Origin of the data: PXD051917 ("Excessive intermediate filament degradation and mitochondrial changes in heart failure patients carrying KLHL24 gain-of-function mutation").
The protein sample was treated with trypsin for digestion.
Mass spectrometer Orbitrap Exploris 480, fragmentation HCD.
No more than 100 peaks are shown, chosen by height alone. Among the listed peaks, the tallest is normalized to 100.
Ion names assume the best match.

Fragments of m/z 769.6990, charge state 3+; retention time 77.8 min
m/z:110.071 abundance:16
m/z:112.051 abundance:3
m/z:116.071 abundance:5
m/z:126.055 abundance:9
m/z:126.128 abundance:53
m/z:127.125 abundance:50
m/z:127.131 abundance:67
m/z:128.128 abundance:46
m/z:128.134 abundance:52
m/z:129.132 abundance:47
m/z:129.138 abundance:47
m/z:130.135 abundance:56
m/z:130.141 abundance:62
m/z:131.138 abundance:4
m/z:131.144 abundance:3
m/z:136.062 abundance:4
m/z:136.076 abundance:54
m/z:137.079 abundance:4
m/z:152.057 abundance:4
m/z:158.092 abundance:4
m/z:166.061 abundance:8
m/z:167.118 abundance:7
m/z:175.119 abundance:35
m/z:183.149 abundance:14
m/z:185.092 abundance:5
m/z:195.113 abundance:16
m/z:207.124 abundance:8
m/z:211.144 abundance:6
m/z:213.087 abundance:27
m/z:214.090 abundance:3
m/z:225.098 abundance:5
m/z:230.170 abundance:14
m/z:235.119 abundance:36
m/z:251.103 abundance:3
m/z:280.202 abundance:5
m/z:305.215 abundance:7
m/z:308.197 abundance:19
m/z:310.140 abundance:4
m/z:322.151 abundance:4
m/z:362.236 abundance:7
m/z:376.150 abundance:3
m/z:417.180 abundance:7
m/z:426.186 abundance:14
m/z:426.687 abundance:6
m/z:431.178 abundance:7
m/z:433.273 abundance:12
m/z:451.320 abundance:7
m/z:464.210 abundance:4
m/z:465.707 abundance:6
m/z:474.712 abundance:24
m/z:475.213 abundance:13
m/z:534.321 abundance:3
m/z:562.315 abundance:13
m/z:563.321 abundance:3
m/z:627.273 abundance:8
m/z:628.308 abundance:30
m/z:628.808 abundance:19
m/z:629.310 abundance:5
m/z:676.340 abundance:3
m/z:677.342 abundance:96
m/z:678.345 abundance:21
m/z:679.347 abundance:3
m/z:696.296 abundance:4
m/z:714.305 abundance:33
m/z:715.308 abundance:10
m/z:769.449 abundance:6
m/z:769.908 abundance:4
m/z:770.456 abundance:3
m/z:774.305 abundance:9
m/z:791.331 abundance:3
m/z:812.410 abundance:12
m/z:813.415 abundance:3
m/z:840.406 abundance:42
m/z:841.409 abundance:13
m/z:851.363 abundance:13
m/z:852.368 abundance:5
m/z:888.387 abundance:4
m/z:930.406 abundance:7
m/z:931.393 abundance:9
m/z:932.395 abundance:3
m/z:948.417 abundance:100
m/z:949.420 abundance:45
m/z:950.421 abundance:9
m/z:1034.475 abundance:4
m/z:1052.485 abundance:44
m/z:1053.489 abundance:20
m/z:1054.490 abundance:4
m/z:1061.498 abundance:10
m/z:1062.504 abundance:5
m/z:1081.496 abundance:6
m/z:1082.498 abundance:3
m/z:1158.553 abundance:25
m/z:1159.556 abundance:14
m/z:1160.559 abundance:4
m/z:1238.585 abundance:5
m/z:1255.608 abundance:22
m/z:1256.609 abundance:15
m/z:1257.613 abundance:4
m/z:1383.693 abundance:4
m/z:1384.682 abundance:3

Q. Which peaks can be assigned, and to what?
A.
110.071 → H immonium
126.128 → tag reporter
127.125 → tag reporter
127.131 → tag reporter
128.128 → tag reporter
128.134 → tag reporter
129.132 → tag reporter
129.138 → tag reporter
130.135 → tag reporter
130.141 → tag reporter
131.138 → tag reporter
131.144 → tag reporter
136.076 → Y immonium
137.079 → Y immonium+i
158.092 → y1-NH3
167.118 → int. PP-CO
175.119 → y1
183.149 → int. PI-CO
185.092 → int. PD-CO
195.113 → int. PP
207.124 → int. PH-CO
211.144 → int. PI
213.087 → int. PD
214.090 → int. PD+i
225.098 → int. HS
235.119 → int. PH
251.103 → int. SY
305.215 → tag ion
308.197 → int. PPI
310.140 → int. PDP
322.151 → int. PHS
362.236 → b1
376.150 → int. DYP
417.180 → y7-H2O^2
426.186 → y7^2
426.687 → y7^2+i
433.273 → b2
464.210 → y4
465.707 → y8-H2O^2
474.712 → y8^2
475.213 → y8^2+i
534.321 → a3
562.315 → b3
563.321 → b3+i
627.273 → y5
628.308 → y11^2
628.808 → y11^2+i
629.310 → y11^2+2i
677.342 → b4
678.345 → b4+i
679.347 → b4+2i
696.296 → y6-H2O
714.305 → y6
715.308 → y6+i
812.410 → a5
813.415 → a5+i
840.406 → b5
841.409 → b5+i
851.363 → y7
852.368 → y7+i
930.406 → y8-H2O
931.393 → y8-NH3
932.395 → y8-NH3+i
948.417 → y8
949.420 → y8+i
950.421 → y8+2i
1034.475 → b7-H2O
1052.485 → b7
1053.489 → b7+i
1054.490 → b7+2i
1061.498 → y9
1062.504 → y9+i
1158.553 → y10
1159.556 → y10+i
1160.559 → y10+2i
1238.585 → y11-NH3
1255.608 → y11
1256.609 → y11+i
1257.613 → y11+2i

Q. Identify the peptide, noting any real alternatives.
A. (+304.21)-GAEDYPDPPIPHSYSSDR
Confidence: almost certain, 99%

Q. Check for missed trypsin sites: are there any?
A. Count: 0.

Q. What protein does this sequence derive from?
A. Sorbin and SH3 domain-containing protein 2 (SORBS2, O94875), residues 1003 to 1020.